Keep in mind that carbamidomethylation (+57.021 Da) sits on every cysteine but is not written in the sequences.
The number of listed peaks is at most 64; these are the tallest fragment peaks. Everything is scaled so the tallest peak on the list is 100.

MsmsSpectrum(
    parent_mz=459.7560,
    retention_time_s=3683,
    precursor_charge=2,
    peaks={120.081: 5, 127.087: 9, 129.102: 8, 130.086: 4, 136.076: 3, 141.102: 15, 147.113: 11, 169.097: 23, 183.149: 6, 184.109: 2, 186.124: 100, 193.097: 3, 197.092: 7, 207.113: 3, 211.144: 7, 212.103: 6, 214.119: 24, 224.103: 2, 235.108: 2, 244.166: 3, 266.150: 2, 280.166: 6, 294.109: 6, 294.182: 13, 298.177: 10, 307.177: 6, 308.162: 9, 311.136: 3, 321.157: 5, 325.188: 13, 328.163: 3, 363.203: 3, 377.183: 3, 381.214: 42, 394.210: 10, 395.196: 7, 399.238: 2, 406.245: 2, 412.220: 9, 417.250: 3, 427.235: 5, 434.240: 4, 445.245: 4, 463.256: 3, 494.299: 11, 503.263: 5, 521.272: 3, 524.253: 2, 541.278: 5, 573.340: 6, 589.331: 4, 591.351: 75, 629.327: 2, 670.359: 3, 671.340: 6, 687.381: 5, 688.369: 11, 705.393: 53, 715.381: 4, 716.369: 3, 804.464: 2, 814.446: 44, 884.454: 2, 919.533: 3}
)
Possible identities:
  NVNPLSFK, 0.99
Modified residues: none; Formula: C42H67N11O12; Mass error: +0.4 ppm; Explained intensity: 69%; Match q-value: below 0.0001; Order not fixed by the main ion series: none
What each peak is:
mz,ion
120.081,immonium F
129.102,y1-H2O
130.086,y1-NH3
147.113,y1
183.149,int PL-CO
184.109,int NP-CO
186.124,a2
197.092,b2-NH3
207.113,int SF-CO
211.144,int PL
212.103,int NP
214.119,b2
235.108,int SF
280.166,int PLS-H2O
294.182,y2
298.177,int PLS
311.136,b3-NH3
325.188,int NPL
328.163,b3
363.203,y3-H2O
381.214,y3
412.220,int NPLS
445.245,int PLSF
494.299,y4
521.272,b5-NH3
573.340,y5-H2O
591.351,y5
687.381,y6-H2O
688.369,y6-NH3
705.393,y6
804.464,y7

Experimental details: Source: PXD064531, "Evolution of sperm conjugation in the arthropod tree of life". Experimental condition: organism: Cuerna striata; material: spermatostyles (pooled from several males); extract: SDS-PAGE gel slice, in-gel tryptic digest; fraction: gel slice 3. enzyme=trypsin. For these measurements the instrument was Orbitrap Fusion Lumos.